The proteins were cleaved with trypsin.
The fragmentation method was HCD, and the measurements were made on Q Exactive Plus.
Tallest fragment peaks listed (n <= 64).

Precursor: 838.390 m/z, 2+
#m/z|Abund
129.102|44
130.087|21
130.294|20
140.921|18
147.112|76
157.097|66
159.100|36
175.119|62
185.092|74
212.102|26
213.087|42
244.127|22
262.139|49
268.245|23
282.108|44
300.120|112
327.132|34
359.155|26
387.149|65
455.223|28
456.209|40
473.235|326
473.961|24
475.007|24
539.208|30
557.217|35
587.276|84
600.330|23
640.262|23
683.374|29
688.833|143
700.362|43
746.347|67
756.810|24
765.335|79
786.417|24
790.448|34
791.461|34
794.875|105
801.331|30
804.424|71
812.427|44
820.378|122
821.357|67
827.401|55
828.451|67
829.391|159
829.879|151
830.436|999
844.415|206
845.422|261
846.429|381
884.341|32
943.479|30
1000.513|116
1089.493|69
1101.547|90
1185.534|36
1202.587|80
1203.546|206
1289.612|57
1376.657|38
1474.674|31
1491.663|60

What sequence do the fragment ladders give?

The precursor ion (m/z 838.390, charge 2+) has a neutral mass of 1674.765 Da.

We read the y series from the C-terminus, starting from water plus a proton (19.018):
y1 147.112: +128.094 = K
y2 262.139: +115.027 = D
y4 473.235: +211.096 = a mass that would fit N + P
y5 587.276: +114.041 = N
y6 700.362: +113.086 = L/I
y7 828.451: +128.089 = K
y8 943.479: +115.028 = D
y9 1000.513: +57.034 = G
y10 1101.547: +101.034 = T
y11 1202.587: +101.040 = T
y12 1289.612: +87.025 = S
y13 1376.657: +87.045 = S
MH+ - last y ion: 299.12 = a stretch of undetermined residues

b-ion series, N-terminus onward, starting at 1.007 (a proton):
b2 185.092: +184.085 = a mass that would fit P + S
b3 300.120: +115.028 = D
b4 387.149: +87.029 = S
b(n) 1089.493: +702.344 = a stretch of undetermined residues
b(n) 1203.546: +114.053 = N

What the steps support is [184.085]DSSTTGDKLN[211.096]DK; they leave the rest open. Leu and Ile weigh the same, so both are written L.

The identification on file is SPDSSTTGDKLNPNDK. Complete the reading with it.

SP accounts for the 184.085 gap (calc. 184.085).
PN accounts for the 211.096 gap (calc. 211.096).
Whole peptide: calculated 1674.770 Da, measured 1674.765.

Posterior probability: 99%
Marked peaks:
mz,ion
129.102,y1-H2O
130.087,y1-NH3
147.112,y1
157.097,a2
185.092,b2
212.102,internal NP
213.087,internal PD
244.127,y2-H2O
262.139,y2
282.108,b3-H2O
300.120,b3
359.155,y3-NH3
387.149,b4
455.223,y4-H2O
456.209,y4-NH3
473.235,y4
557.217,b6-H2O
587.276,y5
688.833,y13^2
700.362,y6
746.347,y14^2
765.335,b15^2
794.875,y15^2
828.451,y7
829.391,precursor-H2O^2
829.879,precursor-NH3^2
943.479,y8
1000.513,y9
1089.493,b11
1101.547,y10
1185.534,b12-H2O
1202.587,y11
1203.546,b12
1289.612,y12
1376.657,y13
1474.674,y14-NH3